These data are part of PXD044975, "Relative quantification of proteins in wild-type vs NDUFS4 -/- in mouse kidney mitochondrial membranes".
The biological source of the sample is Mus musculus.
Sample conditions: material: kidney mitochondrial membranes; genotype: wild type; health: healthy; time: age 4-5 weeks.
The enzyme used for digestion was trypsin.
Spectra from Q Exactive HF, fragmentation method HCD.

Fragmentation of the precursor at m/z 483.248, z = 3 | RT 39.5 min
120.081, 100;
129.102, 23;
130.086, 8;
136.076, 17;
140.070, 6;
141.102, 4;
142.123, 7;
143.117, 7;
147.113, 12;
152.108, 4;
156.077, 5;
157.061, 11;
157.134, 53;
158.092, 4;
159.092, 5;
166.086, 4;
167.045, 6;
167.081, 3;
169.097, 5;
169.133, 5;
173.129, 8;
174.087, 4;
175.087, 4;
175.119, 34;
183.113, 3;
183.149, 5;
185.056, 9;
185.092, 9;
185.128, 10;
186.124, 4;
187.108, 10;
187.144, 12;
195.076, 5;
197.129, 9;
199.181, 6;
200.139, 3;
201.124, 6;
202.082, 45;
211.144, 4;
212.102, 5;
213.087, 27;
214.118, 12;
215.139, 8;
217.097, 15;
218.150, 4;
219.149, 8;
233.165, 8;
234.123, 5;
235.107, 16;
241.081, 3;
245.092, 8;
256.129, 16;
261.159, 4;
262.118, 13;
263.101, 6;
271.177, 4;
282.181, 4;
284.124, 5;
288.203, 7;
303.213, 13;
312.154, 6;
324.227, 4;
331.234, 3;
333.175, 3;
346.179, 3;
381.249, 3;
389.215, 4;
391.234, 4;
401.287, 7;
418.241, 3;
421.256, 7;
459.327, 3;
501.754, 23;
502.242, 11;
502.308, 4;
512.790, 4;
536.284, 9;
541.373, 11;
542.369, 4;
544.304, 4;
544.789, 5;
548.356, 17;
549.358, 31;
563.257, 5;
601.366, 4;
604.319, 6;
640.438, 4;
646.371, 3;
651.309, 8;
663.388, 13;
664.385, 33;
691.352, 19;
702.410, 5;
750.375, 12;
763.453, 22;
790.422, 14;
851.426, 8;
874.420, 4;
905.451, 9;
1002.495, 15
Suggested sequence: ALFNPDVSWDRK
Conf.: 99%
Elemental formula: C66H98N18O19
Share of listed intensity explained: 32%
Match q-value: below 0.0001
Protein match: Cytochrome c oxidase subunit NDUFA4 (Ndufa4, Q62425)
Residues: 37-48
Protein's organism: Mus musculus
Measured neutral mass: 1446.722 Da
Fragment annotation: 120.081 immonium F, 129.102 y1-H2O, 130.086 y1-NH3, 147.113 y1, 152.108 y2++, 157.134 a2, 159.092 immonium W, 185.128 b2, 303.213 y2, 312.154 internal-PDV, 346.179 y5++, 418.241 y3, 501.754 y8++, 604.319 y4, 691.352 y5, 790.422 y6, 905.451 y7, 1002.495 y8